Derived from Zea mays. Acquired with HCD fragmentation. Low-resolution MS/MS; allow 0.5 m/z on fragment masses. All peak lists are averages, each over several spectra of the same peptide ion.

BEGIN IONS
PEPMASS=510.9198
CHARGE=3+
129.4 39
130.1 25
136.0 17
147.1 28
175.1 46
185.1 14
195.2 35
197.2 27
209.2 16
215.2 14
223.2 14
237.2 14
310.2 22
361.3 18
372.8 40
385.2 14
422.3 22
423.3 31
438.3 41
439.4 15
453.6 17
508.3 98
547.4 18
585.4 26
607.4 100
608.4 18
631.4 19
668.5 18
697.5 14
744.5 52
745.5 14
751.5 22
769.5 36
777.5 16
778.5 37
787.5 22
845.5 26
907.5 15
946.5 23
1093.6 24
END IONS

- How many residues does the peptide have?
  14 residues long.

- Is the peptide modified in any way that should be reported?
  No, none.

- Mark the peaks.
  y1 +R	175.1
y3 +GE	361.3
y4 +F	508.3
y5 +V	607.4
y6 +H	744.5
y6++	372.8
y7 +T	845.5
y7++	423.3
y8 +T	946.5
y9 +F	1093.6
y9++	547.4
y13++	697.5
b2 +HG	195.2
b5 +SGV	438.3
b6 +F	585.4
b8 +TT	787.5
b8-H2O	769.5
b5 M+1	439.4
y5 M+1	608.4
y6 M+1	745.5

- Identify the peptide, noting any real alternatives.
  HGSGVFTTHVFGER
P(correct): 99%

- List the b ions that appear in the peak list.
  b2, b5, b6 and b8.

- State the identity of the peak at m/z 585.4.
  m/z 585.4 represents b6, namely the first 6 residues (HGSGVF), charge 1+.

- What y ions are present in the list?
  y1, y3, y4, y5, y6, y7, y8, y9 and y13.

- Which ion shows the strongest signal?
  The ion at m/z 607.4 is y5, corresponding to the last 5 residues (VFGER), charge 1+.